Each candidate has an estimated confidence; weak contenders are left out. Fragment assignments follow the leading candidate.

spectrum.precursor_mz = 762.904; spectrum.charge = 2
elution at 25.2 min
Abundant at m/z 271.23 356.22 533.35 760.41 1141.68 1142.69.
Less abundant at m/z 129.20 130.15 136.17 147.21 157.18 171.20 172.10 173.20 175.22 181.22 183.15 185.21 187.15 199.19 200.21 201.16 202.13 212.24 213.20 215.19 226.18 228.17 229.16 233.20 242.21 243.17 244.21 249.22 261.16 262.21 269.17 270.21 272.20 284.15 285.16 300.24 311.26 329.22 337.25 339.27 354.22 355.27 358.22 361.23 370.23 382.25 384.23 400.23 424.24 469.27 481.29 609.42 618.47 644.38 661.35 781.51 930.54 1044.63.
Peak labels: 147.21 is y1, 262.21 is y2, 361.23 is y3, 533.35 is y5, 661.35 is y6, 760.41 is y7, 930.54 is y9, 1044.63 is y10, 1141.68 is y11, 157.18 is b2, 271.23 is b3, 384.23 is b4, 481.29 is b5, 644.38 is y6-NH3, 243.17 is a3, 356.22 is a4, 129.20 is a2 or y1-H2O, 1142.69 is y11 M+1
Proposed sequence: VGNLPNGIVQGDVDK
How sure: very strong, 99%
Other contenders: none
Mods: none; Intensity explained: 44%; Cleavages seen: 11 of 14; Protein: Eukaryotic translation initiation factor 4H (409379, A0A7M7R619); Precursor neutral mass: 1523.793 Da; Order not shown by the fragments: V1-G2, G7-I8, G11-D12

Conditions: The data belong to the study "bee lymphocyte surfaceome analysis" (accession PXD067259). Sample source (organism): Apis mellifera. Recorded for this sample: material: hemocytes; extract: cell-surface tryptic shaving peptides. The digestion used trypsin. The instrument was Orbitrap Exploris 240, and the fragmentation method was HCD. Fragment tolerance: 0.5 m/z.